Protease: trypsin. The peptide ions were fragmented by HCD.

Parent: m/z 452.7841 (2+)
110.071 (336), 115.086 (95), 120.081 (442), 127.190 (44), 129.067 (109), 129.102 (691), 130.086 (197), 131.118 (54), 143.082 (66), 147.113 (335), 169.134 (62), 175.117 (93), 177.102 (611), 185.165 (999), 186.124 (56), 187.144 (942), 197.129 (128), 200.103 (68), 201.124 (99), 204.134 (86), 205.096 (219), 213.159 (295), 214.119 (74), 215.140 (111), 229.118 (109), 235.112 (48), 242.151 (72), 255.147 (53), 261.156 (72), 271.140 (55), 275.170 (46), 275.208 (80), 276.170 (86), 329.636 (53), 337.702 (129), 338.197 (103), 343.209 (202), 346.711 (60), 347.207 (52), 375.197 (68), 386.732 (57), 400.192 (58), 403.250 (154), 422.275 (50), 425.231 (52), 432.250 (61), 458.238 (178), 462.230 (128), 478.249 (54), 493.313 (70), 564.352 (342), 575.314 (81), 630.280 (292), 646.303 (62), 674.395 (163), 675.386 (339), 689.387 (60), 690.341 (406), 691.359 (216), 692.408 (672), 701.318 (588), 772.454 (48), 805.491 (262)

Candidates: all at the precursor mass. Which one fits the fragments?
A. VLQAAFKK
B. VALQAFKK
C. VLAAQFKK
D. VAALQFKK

A
How many b and y ions does each candidate match? 10 for A, 6 for B, 8 for C and 6 for D.

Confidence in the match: firm, 99%
Annotated peaks:
a2 185.165
y1-H2O 129.102
y6 692.408
F immonium 120.081
y5 564.352
y6-NH3 675.386
y1 147.113
b2 213.159
y7 805.491
y1-NH3 130.086
y7++ 403.250
y6-NH3++ 338.197
y2 275.208
y4 493.313
y6++ 346.711
internal-QAA 271.140
internal-AFK 347.207
y3 422.275